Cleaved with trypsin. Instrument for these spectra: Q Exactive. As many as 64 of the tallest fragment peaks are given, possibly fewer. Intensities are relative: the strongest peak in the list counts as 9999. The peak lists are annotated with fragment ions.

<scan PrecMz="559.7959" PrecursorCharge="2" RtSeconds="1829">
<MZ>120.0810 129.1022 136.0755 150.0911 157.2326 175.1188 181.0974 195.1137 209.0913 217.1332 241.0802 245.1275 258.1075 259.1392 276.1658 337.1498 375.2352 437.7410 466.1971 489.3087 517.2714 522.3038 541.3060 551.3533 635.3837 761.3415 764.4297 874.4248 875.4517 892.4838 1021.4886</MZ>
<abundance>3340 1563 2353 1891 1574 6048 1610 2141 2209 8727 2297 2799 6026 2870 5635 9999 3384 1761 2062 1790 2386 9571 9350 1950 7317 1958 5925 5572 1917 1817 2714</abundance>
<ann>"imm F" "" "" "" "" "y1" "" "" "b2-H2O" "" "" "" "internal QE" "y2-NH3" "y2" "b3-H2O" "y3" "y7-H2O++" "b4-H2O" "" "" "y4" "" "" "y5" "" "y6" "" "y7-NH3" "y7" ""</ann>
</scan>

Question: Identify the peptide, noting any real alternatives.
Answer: EPQELFVTR
Chance of being right: 99%

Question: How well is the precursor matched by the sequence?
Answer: Calculated m/z 559.7957 implies an error of +0.4 ppm.

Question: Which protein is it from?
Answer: Alpha-1,2-mannosidase, putative (AFUB_090260, B0YCI0, Aspergillus fumigatus), residues 245 to 253.

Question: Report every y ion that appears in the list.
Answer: y1, y2, y3, y4, y5, y6 and y7.